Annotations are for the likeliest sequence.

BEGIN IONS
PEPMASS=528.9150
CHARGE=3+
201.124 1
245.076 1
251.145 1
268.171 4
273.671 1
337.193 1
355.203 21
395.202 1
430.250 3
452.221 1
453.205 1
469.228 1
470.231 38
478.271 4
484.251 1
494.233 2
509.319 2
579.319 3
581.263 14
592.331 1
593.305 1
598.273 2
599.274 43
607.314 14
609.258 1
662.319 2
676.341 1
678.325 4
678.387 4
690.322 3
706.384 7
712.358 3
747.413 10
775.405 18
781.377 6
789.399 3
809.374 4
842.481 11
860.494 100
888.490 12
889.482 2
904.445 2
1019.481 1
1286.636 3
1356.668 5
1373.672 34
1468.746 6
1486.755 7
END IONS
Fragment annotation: 268.171 y2 +SR[Label:13C(6)] | 355.203 y3 +S | 470.231 y4 +D | 599.274 y5 +E | 712.358 y6 +L | 201.124 b2 +IS | 478.271 b4 +R[Label:13C(6)]D | 607.314 b5 +E | 706.384 b6 +V | 251.145 y2-NH3 | 337.193 y3-H2O | 452.221 y4-H2O | 453.205 y4-NH3 | 581.263 y5-H2O | 781.377 y7-H3PO4 | 1286.636 y11-H3PO4 | 1373.672 y12-H3PO4 | 775.405 b7-H3PO4 | 888.490 b8-H3PO4 | 579.319 a5 | 678.387 a6 | 245.076 DE internal | 494.233 SR[Label:13C(6)]DE internal
Proposed peptides:
* ISR[Label:13C(6)]DEVS[Phospho]LEDSSR[Label:13C(6)] (almost certain, 99%)
PTMs: a heavy SILAC label on R3, phosphorylation on S7 and a heavy SILAC label on R13
Elemental formula: C47[13C]12H102N19O29P
Calculated monoisotopic mass: 1583.7231 Da
Error: +0.0 ppm
Matched intensity: 57%
Cleavages seen: 9 of 12
From protein: Stromal interaction molecule 2 (STIM2, Q9P246)
Species: Homo sapiens

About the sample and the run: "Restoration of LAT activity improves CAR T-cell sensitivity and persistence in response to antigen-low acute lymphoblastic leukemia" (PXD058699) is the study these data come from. In terms of species, the sample is from Homo sapiens. Protein cleavage by trypsin. Data acquired on Q Exactive HF-X. Charge deconvolution was applied to those fragments whose charge was readable.